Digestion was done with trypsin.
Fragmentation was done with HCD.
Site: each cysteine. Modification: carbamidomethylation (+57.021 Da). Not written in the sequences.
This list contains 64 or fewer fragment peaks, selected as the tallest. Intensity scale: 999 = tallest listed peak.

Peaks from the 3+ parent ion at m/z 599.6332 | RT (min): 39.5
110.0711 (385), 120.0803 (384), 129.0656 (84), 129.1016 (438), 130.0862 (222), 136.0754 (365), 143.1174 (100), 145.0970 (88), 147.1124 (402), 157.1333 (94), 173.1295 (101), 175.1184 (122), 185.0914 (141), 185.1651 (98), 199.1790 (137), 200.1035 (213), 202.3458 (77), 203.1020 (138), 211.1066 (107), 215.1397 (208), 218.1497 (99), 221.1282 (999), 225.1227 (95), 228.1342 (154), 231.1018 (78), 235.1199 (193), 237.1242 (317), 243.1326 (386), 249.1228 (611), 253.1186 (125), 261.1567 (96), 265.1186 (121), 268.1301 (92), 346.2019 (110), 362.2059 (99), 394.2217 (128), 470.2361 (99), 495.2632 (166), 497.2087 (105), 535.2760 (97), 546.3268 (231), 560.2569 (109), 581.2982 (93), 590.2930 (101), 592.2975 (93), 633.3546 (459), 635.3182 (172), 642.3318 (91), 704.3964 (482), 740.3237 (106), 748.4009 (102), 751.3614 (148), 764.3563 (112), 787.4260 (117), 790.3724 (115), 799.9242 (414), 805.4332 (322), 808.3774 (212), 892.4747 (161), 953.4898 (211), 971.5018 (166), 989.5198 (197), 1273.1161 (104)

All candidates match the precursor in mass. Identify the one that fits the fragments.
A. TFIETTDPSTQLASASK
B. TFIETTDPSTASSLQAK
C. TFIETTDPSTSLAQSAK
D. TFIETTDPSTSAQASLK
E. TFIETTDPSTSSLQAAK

B; TFIETTDPSTASSLQAK. Totals of matched b and y ions: 10 for A, 14 for B, 11 for C, 11 for D and 12 for E.

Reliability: confident, 99%
What each peak is: y1+ 147.11 | y2+ 218.15 | y3+ 346.20 | y5+ 546.33 | y6+ 633.35 | y7+ 704.40 | y8+ 805.43 | y9+ 892.47 | y10+ 989.52 | y10++ 495.26 | b2+ 249.12 | b3+ 362.21 | b5+ 592.30 | b7+ 808.38 | y1-H2O+ 129.10 | y1-NH3+ 130.09 | y8-H2O+ 787.43 | y8-H2O++ 394.22 | y10-H2O+ 971.50 | b7-H2O+ 790.37 | a2+ 221.13 | internal PS 185.09 | internal QA 200.10 | internal TT 203.10 | internal IE-CO 215.14 | internal IE-H2O 225.12 | internal IE 243.13 | internal FI 261.16 | Imm-F 120.08